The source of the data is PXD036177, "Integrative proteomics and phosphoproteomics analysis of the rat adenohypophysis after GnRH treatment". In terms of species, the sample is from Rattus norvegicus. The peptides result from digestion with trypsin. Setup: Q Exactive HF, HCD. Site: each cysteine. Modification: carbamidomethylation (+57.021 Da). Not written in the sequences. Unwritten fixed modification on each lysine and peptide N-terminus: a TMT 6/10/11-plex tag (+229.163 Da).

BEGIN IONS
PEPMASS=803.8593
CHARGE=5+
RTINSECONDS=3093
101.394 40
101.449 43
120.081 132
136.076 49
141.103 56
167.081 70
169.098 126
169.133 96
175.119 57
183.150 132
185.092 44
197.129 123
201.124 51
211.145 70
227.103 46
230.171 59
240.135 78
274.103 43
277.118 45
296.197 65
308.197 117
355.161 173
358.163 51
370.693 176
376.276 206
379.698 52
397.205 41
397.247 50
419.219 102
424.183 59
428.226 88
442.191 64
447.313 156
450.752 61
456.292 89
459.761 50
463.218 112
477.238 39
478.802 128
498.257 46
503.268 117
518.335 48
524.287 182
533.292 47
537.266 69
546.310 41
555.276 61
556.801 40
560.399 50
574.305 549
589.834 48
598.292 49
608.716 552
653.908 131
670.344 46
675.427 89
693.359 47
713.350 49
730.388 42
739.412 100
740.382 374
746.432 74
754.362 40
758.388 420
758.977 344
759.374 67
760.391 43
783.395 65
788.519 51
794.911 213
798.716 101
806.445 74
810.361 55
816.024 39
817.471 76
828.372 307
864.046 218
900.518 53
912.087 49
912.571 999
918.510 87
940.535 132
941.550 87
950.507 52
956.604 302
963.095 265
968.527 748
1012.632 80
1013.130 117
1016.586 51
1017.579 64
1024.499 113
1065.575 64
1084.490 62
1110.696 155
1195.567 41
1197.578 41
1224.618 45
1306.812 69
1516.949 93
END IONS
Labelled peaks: 175.12 y1 +R, 456.29 y4 +PAL, 739.41 y7 +PGE, 1306.81 y10 +PLK, 653.91 y10^2, 1516.95 y12 +PL, 758.98 y12^2, 864.05 y14^2 +PL, 912.57 y15^2 +P, 608.72 y15^3, 963.10 y16^2 +T, 1012.63 y17^2 +V, 675.43 y17^3, 1110.70 y19^2 +PV, 1016.59 y28^3, 503.27 b3 +DSA, 574.31 b4 +A, 758.39 b6 +PS, 968.53 b8 +PI, 1065.58 b9 +P, 740.38 b6-H2O, 546.31 a4, 940.54 a8, 141.10 AP-CO internal, 167.08 PS-H2O internal, 169.10 AP internal, 169.13 PV-CO internal, 183.15 PI-CO internal, 185.09 PS internal, 197.13 PV internal, 201.12 SL internal, 211.15 PI internal, 227.10 EP internal, 240.14 AAP internal, 274.10 ADS internal, 296.20 PVV internal, 308.20 PIP internal, 355.16 PAAD internal, 397.25 PVVT internal, 442.19 PAADS internal, 518.34 PPLPL internal, 555.28 PAADSL internal, 230.17 intact tag, 1013.13 y17^2 iso1
Putative peptide: DSAAPSPIPAADSLSADPVVTPPLPLPLKPGEPALR
Posterior probability: 90%
Molecular formula: C177[13C]8H302N42[15N]2O54
Calculated mass: 4014.2447 Da
Error: +3.8 ppm
Intensity explained: 62%
Backbone bonds with an ion: 15 of 35
Taxon: Rattus norvegicus
Observed mass: 4014.260 Da